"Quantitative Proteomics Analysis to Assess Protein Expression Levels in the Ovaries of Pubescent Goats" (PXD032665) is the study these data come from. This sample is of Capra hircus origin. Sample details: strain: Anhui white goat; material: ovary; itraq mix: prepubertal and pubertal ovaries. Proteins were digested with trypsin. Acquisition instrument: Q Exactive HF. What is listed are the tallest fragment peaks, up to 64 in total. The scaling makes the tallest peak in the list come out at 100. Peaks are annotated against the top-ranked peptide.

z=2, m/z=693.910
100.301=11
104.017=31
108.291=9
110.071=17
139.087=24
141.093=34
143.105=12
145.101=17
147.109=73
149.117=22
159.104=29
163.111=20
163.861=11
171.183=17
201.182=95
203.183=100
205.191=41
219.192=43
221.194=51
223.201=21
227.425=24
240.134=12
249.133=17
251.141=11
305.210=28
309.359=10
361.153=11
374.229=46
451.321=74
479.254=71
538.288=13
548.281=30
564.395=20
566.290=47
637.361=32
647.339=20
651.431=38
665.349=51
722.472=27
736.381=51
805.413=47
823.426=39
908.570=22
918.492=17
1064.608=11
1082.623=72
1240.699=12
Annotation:
y1: 451.321
y2: 564.395
y3: 651.431
y4: 722.472
y6: 908.570
b1: 479.254
b2: 566.290
b3: 665.349
b5: 823.426
b2-H2O: 548.281
b3-H2O: 647.339
b5-H2O: 805.413
b6-H2O: 918.492
a2: 538.288
a3: 637.361
tag ion: 305.210
Proposed peptides:
#1 (+304.21)-C(+71.04)SVASIK(+304.21): 90%
Molecular formula: C46[13C]14H107N15[15N]2O17S | Backbone bonds with an ion: 6 of 6 | Precursor neutral mass: 1385.805 Da